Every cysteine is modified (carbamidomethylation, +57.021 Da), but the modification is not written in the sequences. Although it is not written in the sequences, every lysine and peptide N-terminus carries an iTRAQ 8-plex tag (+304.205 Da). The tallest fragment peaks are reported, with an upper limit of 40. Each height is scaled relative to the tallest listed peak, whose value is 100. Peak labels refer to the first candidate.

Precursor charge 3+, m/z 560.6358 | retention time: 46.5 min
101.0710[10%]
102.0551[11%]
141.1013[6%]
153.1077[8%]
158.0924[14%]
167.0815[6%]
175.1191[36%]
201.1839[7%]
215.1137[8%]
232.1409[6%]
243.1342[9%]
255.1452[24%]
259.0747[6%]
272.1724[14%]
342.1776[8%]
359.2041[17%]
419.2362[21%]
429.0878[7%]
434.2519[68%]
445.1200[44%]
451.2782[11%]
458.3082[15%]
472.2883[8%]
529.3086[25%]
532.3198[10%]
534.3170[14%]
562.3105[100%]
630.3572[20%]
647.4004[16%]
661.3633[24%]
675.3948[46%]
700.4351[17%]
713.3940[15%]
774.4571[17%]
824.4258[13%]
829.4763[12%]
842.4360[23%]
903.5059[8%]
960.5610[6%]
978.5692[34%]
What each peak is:
101.0710	imm(Q)
102.0551	imm(E)
158.0924	y1-NH3
175.1191	y1
255.1452	y2-NH3
272.1724	y2
342.1776	y3-NH3
359.2041	y3
434.2519	b1
472.2883	y4
529.3086	y5
534.3170	a2
562.3105	b2
630.3572	y6
647.4004	a3
675.3948	b3
713.3940	y7-CH4SO
774.4571	b4
842.4360	y8-CH4SO
903.5059	b5
Candidate: EQLVEM(ox)TGLSPR
Confidence in the match: 99%
Modifications: oxidation on M6
Elemental formula: C64[13C]7H122N19[15N]O24S
Backbone bonds with an ion: 11 of 11
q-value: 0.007
Precursor neutral mass: 1678.886 Da

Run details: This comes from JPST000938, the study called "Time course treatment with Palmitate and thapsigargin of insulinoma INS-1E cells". Taxonomy: Rattus rattus. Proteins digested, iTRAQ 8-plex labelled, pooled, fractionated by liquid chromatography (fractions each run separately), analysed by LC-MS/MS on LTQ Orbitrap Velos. Protein digestion was performed with trypsin. The instrument was LTQ Orbitrap Velos, and the fragmentation method was HCD.